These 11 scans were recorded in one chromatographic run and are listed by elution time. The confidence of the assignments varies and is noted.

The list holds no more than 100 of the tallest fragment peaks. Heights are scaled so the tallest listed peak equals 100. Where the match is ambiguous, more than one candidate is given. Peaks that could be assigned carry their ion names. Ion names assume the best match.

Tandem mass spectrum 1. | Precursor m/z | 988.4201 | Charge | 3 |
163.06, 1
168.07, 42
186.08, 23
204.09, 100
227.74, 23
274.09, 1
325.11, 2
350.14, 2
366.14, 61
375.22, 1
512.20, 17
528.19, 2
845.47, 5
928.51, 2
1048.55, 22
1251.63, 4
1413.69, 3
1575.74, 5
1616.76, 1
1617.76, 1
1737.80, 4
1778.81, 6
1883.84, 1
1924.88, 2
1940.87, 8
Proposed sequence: unknown
Observed mass: 2962.238 Da

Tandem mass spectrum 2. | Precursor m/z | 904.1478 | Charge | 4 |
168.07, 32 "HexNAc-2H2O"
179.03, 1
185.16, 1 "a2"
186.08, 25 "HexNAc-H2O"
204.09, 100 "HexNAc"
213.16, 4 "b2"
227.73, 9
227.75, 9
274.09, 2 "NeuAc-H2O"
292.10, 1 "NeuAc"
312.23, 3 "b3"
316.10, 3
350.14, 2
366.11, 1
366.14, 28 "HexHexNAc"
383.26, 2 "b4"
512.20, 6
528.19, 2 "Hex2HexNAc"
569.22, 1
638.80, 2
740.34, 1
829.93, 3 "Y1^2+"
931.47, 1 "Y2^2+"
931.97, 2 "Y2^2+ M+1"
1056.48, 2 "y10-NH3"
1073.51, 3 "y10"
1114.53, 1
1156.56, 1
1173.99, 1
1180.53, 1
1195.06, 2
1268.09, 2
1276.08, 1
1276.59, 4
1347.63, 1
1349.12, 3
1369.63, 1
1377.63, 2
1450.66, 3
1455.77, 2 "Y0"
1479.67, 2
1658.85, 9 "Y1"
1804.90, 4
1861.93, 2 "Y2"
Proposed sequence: VLVAPPSEEANTTK with an N-glycan of about 2158 Da, composition not settled [90%]
Observed mass: 3612.562 Da

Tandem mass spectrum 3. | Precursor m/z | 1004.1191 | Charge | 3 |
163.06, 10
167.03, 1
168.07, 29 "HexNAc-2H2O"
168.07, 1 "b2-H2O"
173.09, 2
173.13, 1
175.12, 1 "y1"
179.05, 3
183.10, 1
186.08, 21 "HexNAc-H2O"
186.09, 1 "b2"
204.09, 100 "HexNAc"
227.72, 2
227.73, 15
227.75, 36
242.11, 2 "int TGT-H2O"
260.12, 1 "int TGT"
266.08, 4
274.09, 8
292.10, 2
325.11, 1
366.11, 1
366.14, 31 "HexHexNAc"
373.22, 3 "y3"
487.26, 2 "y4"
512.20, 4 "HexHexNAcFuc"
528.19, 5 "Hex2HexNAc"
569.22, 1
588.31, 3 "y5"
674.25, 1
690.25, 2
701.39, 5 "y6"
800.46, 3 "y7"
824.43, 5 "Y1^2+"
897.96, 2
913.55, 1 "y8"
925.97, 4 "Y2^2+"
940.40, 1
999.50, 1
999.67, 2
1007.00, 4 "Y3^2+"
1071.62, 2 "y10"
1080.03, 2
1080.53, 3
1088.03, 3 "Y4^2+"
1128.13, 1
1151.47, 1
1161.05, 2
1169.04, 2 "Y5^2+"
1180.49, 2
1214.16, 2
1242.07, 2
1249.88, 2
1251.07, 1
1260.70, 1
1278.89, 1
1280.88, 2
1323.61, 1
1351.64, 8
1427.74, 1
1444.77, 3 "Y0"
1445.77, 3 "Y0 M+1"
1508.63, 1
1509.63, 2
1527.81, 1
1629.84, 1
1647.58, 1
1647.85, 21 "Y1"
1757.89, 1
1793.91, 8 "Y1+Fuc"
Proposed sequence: ANSTGTLVITNPTR carrying about 1566 Da of N-glycan of unsettled composition [90%]
Observed mass: 3009.335 Da

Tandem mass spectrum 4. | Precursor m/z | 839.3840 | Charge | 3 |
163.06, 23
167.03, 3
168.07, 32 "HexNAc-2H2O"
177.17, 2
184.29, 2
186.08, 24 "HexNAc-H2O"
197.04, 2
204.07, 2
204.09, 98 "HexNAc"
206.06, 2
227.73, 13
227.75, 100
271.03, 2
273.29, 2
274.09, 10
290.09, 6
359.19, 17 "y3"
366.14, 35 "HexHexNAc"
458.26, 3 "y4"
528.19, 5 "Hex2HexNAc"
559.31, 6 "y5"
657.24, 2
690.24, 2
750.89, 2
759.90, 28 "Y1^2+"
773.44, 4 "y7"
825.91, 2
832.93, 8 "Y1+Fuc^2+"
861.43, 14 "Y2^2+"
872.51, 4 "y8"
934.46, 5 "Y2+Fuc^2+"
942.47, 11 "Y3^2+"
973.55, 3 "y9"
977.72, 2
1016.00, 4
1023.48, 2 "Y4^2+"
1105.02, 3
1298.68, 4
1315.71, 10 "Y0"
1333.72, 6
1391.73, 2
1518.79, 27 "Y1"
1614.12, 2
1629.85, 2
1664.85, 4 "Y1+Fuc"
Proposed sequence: VN(+1200.43)ETVTITVPDK [90%]
PTMs: an N-glycan of composition HexNAc2Hex4Fuc1 on N2
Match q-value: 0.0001
Observed mass: 2515.130 Da

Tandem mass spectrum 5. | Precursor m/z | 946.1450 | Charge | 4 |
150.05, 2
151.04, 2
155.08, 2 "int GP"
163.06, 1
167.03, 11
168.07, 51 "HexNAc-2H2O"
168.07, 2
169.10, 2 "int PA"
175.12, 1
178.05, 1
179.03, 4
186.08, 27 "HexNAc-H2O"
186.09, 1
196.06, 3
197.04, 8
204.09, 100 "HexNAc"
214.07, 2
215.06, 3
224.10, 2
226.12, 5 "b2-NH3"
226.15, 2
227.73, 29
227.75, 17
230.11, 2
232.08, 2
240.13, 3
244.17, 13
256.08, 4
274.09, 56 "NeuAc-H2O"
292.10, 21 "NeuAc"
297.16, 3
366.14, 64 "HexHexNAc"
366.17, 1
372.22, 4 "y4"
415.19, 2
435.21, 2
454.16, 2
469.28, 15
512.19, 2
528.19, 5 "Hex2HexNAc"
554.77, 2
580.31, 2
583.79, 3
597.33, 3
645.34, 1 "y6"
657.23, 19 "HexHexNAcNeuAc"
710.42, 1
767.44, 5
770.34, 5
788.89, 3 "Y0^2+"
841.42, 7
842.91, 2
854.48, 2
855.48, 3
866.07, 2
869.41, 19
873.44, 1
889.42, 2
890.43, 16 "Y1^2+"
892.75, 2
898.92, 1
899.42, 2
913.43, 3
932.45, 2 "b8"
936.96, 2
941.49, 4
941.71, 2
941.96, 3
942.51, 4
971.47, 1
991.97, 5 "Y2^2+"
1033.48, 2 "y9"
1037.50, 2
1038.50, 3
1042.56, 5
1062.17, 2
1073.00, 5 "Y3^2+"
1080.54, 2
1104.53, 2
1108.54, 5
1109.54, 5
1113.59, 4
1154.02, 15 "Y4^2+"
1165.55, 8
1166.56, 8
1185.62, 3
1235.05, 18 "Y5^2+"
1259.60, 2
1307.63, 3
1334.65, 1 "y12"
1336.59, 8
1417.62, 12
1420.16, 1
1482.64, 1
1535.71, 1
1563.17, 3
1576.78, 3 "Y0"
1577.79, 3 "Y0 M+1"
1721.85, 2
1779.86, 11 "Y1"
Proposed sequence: KNSTLC(+57.02)DLC(+57.02)IGPAK, glycosylated (about 2205 Da of glycan, composition uncertain) [90%]
Observed mass: 3780.551 Da

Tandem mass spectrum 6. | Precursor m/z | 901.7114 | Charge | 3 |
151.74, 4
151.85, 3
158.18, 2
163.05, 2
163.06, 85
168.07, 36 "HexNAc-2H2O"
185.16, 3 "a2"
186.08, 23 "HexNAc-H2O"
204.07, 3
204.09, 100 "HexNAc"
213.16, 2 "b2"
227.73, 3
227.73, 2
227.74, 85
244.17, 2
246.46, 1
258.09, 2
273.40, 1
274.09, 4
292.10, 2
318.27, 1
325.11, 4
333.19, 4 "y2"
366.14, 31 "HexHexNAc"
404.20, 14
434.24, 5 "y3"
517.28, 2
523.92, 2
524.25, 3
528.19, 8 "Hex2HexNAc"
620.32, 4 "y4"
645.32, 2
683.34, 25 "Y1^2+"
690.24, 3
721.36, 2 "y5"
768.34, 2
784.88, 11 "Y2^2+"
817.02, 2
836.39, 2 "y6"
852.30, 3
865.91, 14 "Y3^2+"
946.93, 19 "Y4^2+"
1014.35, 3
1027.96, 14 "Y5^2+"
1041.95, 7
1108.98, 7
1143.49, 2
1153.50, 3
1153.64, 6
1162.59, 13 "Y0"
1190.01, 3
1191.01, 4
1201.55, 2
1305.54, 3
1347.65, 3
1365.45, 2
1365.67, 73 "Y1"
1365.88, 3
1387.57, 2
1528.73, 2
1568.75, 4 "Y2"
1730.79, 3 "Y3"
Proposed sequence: VINDTWTWK, glycosylated (about 1541 Da of glycan, composition uncertain) [90%]
Observed mass: 2702.112 Da

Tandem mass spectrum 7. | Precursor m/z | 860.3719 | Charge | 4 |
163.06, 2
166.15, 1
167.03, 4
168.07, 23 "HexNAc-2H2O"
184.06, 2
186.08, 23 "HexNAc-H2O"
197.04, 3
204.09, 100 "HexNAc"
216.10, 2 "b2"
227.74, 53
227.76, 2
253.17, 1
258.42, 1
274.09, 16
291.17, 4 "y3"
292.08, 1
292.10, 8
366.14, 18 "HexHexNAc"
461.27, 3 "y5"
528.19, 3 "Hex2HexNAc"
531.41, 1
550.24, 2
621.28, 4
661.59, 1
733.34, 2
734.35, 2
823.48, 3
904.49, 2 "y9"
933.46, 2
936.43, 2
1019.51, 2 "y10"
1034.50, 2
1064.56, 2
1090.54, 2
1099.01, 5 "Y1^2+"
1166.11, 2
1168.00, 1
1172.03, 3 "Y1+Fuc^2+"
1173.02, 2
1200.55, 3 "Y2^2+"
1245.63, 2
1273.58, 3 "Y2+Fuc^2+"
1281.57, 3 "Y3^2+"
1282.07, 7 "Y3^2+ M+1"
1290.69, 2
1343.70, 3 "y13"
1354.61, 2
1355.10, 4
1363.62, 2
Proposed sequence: TNSTC(+57.02)SPNLDAC(+57.02)LVAVSGK, glycosylated (about 1445 Da of glycan, composition uncertain) [90%]
Observed mass: 3437.458 Da

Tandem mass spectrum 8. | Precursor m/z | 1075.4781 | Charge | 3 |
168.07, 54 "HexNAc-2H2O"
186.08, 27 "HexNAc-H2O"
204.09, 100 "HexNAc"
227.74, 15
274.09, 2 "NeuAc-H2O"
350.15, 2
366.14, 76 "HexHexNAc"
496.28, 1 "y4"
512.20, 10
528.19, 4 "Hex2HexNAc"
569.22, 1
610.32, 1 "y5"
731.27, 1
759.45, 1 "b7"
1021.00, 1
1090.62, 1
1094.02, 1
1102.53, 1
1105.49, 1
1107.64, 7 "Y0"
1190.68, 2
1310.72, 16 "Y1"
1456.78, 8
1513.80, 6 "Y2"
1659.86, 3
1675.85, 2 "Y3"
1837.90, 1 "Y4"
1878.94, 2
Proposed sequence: VLTLANFTTK carrying about 2117 Da of N-glycan of unsettled composition [90%]
Observed mass: 3223.412 Da

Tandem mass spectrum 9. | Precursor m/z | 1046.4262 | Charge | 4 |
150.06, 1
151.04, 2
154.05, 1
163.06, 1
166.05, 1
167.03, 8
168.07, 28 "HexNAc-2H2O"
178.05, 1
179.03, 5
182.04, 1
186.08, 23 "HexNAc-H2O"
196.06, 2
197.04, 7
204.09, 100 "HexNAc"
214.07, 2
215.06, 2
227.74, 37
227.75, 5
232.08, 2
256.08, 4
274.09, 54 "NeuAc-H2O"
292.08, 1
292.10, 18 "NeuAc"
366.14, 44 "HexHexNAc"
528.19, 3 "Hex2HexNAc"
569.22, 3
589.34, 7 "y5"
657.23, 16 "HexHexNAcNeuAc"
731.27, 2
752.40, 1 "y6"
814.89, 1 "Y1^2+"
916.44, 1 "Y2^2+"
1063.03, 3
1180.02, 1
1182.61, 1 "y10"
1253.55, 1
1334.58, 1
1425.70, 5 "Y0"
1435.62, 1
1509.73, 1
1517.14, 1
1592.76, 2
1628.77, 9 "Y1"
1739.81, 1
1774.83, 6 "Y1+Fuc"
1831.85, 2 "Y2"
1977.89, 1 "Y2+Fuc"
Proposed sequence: N(+2756.99)ESLETYPLTMK [90%]
PTMs: an N-glycan of composition HexNAc6Hex5Fuc1NeuAc2 on N1
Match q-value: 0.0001
Observed mass: 4181.676 Da

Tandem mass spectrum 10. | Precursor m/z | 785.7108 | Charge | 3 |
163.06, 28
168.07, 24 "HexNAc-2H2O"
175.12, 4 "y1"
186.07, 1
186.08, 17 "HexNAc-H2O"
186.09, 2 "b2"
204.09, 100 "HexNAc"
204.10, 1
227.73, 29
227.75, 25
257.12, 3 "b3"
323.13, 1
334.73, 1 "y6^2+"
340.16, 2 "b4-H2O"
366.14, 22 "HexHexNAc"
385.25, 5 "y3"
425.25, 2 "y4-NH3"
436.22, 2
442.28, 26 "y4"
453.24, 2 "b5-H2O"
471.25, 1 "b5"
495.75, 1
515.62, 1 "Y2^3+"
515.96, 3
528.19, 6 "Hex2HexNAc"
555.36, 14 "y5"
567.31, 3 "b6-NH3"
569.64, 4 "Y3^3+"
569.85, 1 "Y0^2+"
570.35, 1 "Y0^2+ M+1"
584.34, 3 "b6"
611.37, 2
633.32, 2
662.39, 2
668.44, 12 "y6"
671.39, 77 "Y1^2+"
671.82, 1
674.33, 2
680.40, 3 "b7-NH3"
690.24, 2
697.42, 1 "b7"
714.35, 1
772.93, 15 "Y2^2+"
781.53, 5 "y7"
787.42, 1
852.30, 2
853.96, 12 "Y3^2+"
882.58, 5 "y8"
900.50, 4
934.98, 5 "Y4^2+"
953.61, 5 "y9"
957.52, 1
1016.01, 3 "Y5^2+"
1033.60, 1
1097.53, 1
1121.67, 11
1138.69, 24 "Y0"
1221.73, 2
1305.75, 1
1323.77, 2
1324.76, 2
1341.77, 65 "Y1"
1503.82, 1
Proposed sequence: AN(+1216.42)ATLLLGPLR [90%]
PTMs: an N-glycan of composition HexNAc2Hex5 on N2
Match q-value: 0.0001
Observed mass: 2354.111 Da

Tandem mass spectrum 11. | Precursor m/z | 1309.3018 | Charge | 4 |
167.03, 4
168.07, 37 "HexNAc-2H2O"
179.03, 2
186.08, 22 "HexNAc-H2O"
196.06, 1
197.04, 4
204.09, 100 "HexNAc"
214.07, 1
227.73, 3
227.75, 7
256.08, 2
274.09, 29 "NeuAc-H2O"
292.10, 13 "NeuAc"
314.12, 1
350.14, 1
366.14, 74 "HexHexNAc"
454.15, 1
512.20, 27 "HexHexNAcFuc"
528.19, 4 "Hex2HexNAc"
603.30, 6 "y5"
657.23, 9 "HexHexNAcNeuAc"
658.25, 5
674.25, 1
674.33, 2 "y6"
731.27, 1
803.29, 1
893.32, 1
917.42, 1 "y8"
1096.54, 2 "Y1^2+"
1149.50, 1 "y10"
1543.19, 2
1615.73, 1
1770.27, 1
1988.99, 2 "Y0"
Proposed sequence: AVISLLNETMNEAPEETK, glycosylated (about 3244 Da of glycan, composition uncertain), taking the precursor as the M+1 isotope peak [90%]
Observed mass: 5233.178 Da

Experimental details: Enzyme: trypsin. MS2 fragmentation method: HCD.